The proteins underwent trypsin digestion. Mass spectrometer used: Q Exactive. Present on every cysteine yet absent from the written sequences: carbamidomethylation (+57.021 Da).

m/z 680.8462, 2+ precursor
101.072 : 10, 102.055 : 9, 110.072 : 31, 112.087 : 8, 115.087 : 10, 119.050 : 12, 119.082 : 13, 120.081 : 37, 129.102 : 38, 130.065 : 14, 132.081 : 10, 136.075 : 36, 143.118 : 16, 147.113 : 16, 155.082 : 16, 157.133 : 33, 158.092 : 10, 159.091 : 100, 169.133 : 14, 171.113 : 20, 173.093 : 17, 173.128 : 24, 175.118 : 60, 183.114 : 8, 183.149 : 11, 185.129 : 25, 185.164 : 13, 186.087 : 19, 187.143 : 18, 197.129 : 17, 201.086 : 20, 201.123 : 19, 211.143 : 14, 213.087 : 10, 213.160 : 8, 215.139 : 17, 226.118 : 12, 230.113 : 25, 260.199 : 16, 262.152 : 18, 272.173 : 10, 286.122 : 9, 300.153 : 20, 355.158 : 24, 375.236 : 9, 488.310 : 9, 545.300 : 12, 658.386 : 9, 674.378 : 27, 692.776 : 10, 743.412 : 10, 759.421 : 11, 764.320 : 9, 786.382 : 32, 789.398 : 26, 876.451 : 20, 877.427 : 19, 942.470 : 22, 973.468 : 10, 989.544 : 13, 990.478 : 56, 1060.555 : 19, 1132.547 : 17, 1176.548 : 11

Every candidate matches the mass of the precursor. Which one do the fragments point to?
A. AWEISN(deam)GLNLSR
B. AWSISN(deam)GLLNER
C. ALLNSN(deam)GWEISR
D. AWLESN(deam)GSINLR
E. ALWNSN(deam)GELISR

Answer: E

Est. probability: 99%
Peak identities: 159.091 (immonium W) | 175.118 (y(1)) | 990.478 (y(9)) | 157.133 (a(2)) | 674.378 (y(6)) | 789.398 (y(7)) | 185.129 (b(2)) | 876.451 (y(8)) | 300.153 (internal GEL) | 262.152 (y(2)) | 1176.548 (y(10)) | 158.092 (y(1)-NH3) | 973.468 (y(9)-NH3) | 102.055 (immonium E) | 375.236 (y(3)) | 488.310 (y(4)) | 112.087 (immonium R-NH3)